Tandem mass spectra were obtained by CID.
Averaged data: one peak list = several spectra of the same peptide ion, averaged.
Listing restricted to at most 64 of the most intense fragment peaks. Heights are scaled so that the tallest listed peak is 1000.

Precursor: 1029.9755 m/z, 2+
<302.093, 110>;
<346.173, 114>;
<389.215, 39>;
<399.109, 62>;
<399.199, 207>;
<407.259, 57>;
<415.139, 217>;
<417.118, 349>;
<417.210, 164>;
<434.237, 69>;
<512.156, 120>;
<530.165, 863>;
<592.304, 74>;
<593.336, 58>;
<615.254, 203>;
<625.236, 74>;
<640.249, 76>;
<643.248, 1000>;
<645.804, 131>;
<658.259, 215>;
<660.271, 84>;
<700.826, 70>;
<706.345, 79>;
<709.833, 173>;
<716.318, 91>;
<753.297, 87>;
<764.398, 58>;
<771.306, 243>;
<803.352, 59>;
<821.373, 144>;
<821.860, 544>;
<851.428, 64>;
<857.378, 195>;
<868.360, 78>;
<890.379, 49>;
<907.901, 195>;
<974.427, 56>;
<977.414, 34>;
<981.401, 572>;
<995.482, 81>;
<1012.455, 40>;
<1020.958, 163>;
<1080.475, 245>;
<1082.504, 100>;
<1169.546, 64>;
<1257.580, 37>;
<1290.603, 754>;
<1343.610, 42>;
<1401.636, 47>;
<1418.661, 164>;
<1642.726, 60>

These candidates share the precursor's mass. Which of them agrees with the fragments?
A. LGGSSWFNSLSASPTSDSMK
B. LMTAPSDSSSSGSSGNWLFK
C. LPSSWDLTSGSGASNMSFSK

Option B.

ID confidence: 0.99
Annotated peaks: y16++ = 821.860; b4-H2O = 399.199; y17++ = 857.378; y18++ = 907.901; b4 = 417.210; precursor-H2O++ = 1020.958; b3 = 346.173; y10 = 1082.504; b7 = 716.318; y9 = 995.482; y7 = 851.428; y11 = 1169.546; y16 = 1642.726; b8 = 803.352; y6 = 764.398; y4 = 593.336; y3 = 407.259; b9 = 890.379; y13 = 1343.610; a4 = 389.215; b10 = 977.414